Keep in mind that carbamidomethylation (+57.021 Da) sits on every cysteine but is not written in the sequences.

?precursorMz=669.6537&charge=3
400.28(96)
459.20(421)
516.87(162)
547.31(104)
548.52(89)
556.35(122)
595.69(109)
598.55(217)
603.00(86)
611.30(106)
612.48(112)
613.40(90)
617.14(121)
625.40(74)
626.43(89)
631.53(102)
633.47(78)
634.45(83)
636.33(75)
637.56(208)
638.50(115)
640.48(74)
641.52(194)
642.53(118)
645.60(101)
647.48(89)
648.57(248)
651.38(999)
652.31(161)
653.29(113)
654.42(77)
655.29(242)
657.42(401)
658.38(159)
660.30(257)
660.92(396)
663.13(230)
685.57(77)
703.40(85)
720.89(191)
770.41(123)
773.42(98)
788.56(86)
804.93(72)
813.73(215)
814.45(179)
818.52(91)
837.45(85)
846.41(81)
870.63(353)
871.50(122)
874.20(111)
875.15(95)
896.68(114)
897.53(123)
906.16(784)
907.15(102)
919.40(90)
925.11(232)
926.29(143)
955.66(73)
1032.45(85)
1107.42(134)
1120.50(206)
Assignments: y17++ at 906.16, y16++ at 870.63, y13++ at 720.89, y9++ at 516.87, y14++ or y7-H2O at 770.41, y9 at 1032.45, y12++ at 685.57, y18++ at 955.66, y15-H2O++ at 804.93
Rank 1: PVAISVASYSPM[+15.9949]SSQDHSK
Posterior probability: 0.99
Chemical formula: C85H135N23O31S | Explained intensity: 18% | Bond coverage: 6 of 18 | Precursor neutral mass: 2005.939 Da | Residues whose order the peaks leave open: I4-V6, S8-S10, P11-K19

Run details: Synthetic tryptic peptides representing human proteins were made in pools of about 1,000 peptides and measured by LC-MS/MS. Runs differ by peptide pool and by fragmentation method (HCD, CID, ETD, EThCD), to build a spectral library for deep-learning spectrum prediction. Recorded for this sample: run type: standard; material: synthetic tryptic peptide pool. The mass spectrometer used was Orbitrap Fusion ETD, with CID as the fragmentation method. Low-resolution MS/MS; allow 0.5 m/z on fragment masses. The peptides are synthetic standards.